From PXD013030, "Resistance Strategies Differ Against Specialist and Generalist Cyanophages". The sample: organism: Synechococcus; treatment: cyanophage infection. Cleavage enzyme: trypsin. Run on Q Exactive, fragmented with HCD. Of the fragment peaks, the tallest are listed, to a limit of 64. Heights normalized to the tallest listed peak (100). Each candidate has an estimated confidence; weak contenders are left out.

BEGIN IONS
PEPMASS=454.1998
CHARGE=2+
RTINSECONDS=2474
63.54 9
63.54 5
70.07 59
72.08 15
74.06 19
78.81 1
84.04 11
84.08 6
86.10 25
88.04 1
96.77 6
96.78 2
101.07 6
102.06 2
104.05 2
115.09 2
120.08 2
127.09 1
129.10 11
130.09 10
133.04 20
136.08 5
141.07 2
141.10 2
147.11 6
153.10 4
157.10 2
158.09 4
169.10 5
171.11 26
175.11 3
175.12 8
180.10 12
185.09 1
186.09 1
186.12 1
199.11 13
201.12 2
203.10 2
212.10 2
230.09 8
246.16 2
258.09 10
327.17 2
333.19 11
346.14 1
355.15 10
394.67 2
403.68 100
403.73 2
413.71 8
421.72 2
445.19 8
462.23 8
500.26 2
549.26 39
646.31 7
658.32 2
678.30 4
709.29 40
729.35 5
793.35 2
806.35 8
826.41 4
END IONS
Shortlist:
1. TPC[Carbamidomethyl]SESAR	very strong, 99%
Mass error: -1.6 ppm
Bond coverage: 7 of 7
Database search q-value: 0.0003
Measured neutral mass: 906.385 Da
Assigned peaks:
403.68: y7^2+
70.07: imm(P)
709.29: y6
549.26: y5
171.11: a2
133.04: imm(C(cam))
74.06: a1
199.11: b2
333.19: y3
84.04: imm(E-H2O)
258.09: int(PC[Carbamidomethyl])
355.15: y6^2+
462.23: y4
175.12: y1
806.35: y7
230.09: int(PC[Carbamidomethyl]-CO)
445.19: parent-H2O^2+
158.09: y1-NH3
102.06: imm(E)
246.16: y2
394.67: y7-H2O^2+
346.14: y6-H2O^2+